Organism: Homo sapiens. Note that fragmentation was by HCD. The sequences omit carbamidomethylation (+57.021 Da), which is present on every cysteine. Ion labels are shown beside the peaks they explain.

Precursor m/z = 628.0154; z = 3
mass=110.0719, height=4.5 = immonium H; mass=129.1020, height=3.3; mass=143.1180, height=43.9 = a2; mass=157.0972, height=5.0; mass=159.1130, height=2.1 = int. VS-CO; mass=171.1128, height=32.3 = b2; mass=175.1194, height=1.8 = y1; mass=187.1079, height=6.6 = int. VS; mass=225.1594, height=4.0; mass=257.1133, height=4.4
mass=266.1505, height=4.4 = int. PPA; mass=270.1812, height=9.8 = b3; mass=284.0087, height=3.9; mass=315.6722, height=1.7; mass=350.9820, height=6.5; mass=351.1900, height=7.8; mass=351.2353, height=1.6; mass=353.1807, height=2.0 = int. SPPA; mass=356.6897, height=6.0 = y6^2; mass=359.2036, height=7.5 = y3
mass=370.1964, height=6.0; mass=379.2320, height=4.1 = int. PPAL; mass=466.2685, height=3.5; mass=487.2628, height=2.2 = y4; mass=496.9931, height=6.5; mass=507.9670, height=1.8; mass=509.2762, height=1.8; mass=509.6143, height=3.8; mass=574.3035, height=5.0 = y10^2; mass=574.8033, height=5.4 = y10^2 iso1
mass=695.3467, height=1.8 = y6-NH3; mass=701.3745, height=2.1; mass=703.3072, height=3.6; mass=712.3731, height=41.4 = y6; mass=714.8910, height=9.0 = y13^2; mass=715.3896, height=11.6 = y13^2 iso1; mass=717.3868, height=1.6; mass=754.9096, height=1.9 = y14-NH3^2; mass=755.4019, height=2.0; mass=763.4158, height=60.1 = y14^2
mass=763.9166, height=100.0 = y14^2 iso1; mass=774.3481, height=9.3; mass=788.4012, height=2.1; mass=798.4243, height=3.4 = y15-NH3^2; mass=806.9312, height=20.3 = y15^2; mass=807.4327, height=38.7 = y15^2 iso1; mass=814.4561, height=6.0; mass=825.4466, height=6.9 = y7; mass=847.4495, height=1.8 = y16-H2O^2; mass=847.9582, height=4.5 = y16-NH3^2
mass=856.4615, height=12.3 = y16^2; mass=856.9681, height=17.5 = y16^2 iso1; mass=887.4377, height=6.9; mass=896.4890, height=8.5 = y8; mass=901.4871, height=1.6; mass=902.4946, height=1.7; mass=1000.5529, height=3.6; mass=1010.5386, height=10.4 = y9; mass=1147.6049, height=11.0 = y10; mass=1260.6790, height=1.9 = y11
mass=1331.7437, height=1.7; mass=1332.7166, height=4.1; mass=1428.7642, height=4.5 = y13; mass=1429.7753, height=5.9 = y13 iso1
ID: AVVSPPALHNALPQQPSR
Confidence: very high
Runners-up: none
Modifications: none
Elemental formula: C83H136N26O24
Precursor mass error: +1.2 ppm
Neutral mass: 1881.024 Da
Order not shown by the fragments: A1-V2, P6-A7, P13-Q14, P16-S17